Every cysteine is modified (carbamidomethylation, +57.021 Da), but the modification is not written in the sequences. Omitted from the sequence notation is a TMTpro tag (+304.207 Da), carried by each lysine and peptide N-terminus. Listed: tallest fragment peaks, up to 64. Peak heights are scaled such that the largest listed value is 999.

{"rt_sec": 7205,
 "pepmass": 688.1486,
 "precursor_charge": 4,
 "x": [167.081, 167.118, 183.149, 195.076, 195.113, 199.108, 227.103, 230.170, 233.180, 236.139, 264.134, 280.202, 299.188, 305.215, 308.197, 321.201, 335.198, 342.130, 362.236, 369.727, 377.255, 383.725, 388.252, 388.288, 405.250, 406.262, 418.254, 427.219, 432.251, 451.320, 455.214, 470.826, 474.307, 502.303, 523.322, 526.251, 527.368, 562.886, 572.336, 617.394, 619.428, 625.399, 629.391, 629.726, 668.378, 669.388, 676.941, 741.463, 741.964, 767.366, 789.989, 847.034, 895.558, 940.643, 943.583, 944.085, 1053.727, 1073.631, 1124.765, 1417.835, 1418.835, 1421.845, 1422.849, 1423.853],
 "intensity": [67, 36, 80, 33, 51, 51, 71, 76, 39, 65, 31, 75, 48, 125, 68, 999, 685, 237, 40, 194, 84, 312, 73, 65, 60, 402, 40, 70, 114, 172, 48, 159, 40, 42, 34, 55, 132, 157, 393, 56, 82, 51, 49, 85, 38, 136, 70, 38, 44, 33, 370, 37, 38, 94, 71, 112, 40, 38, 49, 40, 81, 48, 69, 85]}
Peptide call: TPS(+79.97)PPPPIPEDIALGKK
How sure: 99%
PTMs: phosphorylation on S3
Error: +0.2 ppm
Bonds covered: 11 of 16
Source protein: Zinc finger CCCH domain-containing protein 13 (ZC3H13, Q5T200)
Position in protein: 263-279
Neutral mass: 2748.565 Da
Matched peaks: 305.215 -> intact tag | 308.197 -> PPI internal | 342.130 -> PED internal | 405.250 -> PPPI internal | 406.262 -> b1 | 451.320 -> y1 | 455.214 -> IPED internal | 470.826 -> y3^2 | 502.303 -> PPPPI internal | 526.251 -> PEDIA internal | 527.368 -> y4^2 | 562.886 -> y5^2 | 572.336 -> b3-H3PO4 | 619.428 -> y6^2 | 629.391 -> y12^3 | 629.726 -> y12^3 iso1 | 669.388 -> b4-H3PO4 | 676.941 -> y7^2 | 741.463 -> y8^2 | 741.964 -> y8^2 iso1 | 767.366 -> b4 | 789.989 -> y9^2 | 940.643 -> y3 | 943.583 -> y12^2 | 944.085 -> y12^2 iso1 | 1053.727 -> y4 | 1073.631 -> b8-H3PO4 | 1124.765 -> y5

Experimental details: The sample derives from Homo sapiens. Digestion of the proteins employed trypsin. Run on Orbitrap Fusion Lumos, fragmented with HCD.